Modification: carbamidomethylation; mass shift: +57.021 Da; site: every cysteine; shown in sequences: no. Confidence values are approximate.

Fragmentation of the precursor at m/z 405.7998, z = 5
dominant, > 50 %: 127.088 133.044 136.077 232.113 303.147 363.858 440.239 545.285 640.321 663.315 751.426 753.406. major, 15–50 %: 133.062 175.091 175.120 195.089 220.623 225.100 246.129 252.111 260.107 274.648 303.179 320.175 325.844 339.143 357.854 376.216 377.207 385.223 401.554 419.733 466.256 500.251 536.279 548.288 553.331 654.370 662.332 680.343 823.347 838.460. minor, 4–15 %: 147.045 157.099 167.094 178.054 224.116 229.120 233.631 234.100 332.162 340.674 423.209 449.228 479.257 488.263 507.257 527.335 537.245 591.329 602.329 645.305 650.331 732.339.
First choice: YRLDDCLGGHSPTIHQR - 99%
Precursor mass error: -1.0 ppm; Bond coverage: 12 of 16; Measured neutral mass: 2023.963 Da
Identified fragments: y1 = 175.120; y2 = 303.179; y3 = 440.239; y3++ = 220.623; y5 = 654.370; y6 = 751.426; y6++ = 376.216; y7 = 838.460; y7++ = 419.733; y8++ = 488.263; y8+++ = 325.844; y10++ = 545.285; y10+++ = 363.858; y11+++ = 401.554; b2 = 320.175; b4 = 548.288; b4++ = 274.648; b5 = 663.315; b5++ = 332.162; b6 = 823.347; y3-NH3 = 423.209; y8-H2O++ = 479.257; y10-H2O++ = 536.279; b2-NH3 = 303.147; b5-H2O = 645.305; internal GH-CO = 167.094; internal GH = 195.089; internal HS = 225.100; internal LD = 229.120; internal GGH = 252.111; internal GGHS = 339.143; internal RLD = 385.223; internal RLDD = 500.251; imm(C(cam)) = 133.044; imm(Y) = 136.077

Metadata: Sample source (organism): Trichoplusia ni. Conditions of this sample: strain: High Five cells; material: purified recombinant human UBR4/KCMF1/CALM1 complex with copurified insect proteins; extract: HisTrap affinity and size-exclusion purification. The protease used was trypsin. Spectra were recorded on Orbitrap Exploris 480 using HCD fragmentation.